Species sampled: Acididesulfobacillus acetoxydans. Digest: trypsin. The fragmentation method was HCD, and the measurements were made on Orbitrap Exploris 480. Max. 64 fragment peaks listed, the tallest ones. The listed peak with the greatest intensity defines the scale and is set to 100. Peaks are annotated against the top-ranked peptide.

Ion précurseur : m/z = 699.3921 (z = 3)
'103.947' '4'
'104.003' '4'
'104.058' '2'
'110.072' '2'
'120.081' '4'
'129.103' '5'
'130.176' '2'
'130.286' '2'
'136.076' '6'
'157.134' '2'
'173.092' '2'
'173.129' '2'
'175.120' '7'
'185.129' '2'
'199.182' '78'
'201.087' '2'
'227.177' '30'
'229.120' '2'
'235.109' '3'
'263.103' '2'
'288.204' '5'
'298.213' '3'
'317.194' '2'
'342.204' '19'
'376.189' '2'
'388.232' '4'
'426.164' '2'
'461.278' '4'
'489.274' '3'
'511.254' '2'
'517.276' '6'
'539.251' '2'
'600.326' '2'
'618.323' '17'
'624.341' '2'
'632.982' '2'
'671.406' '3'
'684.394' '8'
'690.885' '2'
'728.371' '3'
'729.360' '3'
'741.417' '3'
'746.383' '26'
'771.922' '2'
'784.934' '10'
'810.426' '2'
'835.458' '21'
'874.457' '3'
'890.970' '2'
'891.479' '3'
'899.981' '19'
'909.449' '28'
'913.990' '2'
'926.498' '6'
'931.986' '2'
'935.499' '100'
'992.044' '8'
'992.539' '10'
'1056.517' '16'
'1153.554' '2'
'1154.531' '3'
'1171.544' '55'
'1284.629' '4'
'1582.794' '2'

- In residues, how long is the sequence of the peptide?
  Its length is 18 residues.

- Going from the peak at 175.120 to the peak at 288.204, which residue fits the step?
  Delta = 113.084; match: leucine or isoleucine (L/I) (residue mass 113.084).

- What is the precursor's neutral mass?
  2095.154 Da, calculated as (m/z − 1.00728) × 3.

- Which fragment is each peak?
  175.120 y1, 288.204 y2, 684.394 y11 2+, 741.417 y12 2+, 784.934 y13 2+, 835.458 y14 2+, 899.981 y15 2+, 600.326 y15 3+, 935.499 y16 2+, 992.044 y17 2+, 227.177 b2, 298.213 b3, 890.970 y15-H2O 2+, 926.498 y16-H2O 2+, 199.182 a2, 157.134 internal-IA-CO, 173.092 internal-AE-CO, 185.129 internal-IA, 201.087 internal-AE, 891.479 y15-H2O 2+ iso1, 992.539 y17 2+ iso1

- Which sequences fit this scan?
    IIAETSNPNLRQTLQEIR (confidence 99%)
Likely interfering peptide: IIDFYQTEAAAR, charge 2, m/z 699.36; its peaks: 317.194 y3, 342.204 b3, 388.232 y4, 489.274 b4, 517.276 y5, 618.323 y6, 746.383 y7, 909.449 y8, 1056.517 y9, 1171.544 y10, 1284.629 y11